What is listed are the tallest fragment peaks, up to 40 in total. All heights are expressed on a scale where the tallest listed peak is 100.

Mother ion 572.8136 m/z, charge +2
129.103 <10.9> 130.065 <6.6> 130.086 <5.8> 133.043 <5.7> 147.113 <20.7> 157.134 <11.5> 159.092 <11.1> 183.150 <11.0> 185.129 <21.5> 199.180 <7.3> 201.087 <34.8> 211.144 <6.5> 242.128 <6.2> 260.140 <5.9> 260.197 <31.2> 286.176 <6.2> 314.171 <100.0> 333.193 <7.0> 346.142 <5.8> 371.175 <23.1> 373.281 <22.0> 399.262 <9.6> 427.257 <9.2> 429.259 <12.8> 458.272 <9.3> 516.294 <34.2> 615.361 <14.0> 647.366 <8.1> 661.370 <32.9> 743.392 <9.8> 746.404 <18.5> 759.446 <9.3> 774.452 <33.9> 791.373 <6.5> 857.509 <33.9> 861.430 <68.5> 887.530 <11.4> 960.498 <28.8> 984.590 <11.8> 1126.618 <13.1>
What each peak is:
m/z 147.113: y1
m/z 333.193: y2
m/z 661.370: y6
m/z 774.452: y7
m/z 887.530: y8
m/z 984.590: y9
m/z 371.175: b3
m/z 129.103: y1-H2O
m/z 130.086: y1-NH3
m/z 133.043: a1
m/z 159.092: immonium W
Interpretation: C[Carbamidomethyl]PIIGLGTWK, about even, 40% or C[Carbamidomethyl]PILGIGTWK, about even, 40% or C[Carbamidomethyl]PILGLGTWK, less likely, 15%
I/L variants: identical fragment masses.
Observed mass: 1143.613 Da

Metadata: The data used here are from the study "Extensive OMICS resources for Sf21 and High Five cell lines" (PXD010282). The study covers Spodoptera frugiperda and Trichoplusia ni. enzyme=trypsin. Fragments with a clear isotope pattern were recalculated as singly charged ions.